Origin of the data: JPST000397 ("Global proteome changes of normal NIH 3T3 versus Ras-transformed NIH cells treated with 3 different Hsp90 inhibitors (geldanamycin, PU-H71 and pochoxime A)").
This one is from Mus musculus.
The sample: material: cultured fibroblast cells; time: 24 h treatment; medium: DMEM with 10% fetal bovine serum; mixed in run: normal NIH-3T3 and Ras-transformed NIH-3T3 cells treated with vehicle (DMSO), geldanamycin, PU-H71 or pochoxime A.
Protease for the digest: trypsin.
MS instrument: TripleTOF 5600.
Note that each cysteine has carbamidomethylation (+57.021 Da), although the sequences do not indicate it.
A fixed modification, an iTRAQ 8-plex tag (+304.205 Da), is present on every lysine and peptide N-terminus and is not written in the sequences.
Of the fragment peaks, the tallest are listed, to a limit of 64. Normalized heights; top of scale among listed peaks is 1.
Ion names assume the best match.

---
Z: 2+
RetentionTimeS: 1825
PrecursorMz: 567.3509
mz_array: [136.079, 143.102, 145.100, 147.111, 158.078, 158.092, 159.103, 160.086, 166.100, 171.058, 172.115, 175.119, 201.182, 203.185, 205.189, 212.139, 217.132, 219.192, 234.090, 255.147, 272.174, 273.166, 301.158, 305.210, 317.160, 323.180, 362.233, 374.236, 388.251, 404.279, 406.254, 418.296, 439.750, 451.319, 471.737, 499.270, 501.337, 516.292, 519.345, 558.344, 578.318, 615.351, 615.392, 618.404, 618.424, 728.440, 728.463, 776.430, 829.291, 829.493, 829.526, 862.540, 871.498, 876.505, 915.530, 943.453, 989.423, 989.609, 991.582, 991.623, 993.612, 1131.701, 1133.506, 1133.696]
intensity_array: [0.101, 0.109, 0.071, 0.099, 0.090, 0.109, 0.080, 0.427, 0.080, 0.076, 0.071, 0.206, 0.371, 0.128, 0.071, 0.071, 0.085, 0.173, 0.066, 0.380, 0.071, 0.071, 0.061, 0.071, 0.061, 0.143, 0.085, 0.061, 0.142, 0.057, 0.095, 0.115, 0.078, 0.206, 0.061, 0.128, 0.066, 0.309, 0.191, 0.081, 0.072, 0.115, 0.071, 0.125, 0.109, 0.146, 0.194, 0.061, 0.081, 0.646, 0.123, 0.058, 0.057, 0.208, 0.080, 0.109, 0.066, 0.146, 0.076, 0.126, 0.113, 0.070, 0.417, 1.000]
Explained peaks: 175.119 [y1], 272.174 [y2], 516.292 [y4], 615.351 [y5], 728.440 [y6], 406.254 [b1], 519.345 [b2], 618.404 [b3], 862.540 [b5], 158.092 [y1-NH3], 255.147 [y2-NH3], 499.270 [y4-NH3], 501.337 [b2-H2O], 558.344 [prec-H2O 2+], 1133.696 [prec], 305.210 [intact tag]
Putative peptide: TLVPFPR
Estimated confidence: 98%
Close rivals: none
Elemental formula: C47[13C]7H88N13[15N]O12
Theoretical neutral mass: 1132.6911 Da
Error: -3.4 ppm
Matched intensity: 34%
Backbone bonds with an ion: 5 of 6
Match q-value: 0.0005
Protein: Decreased expression in renal and prostate cancer protein (Derpc, P0CG14)
Residues: 497-503
Organism: Mus musculus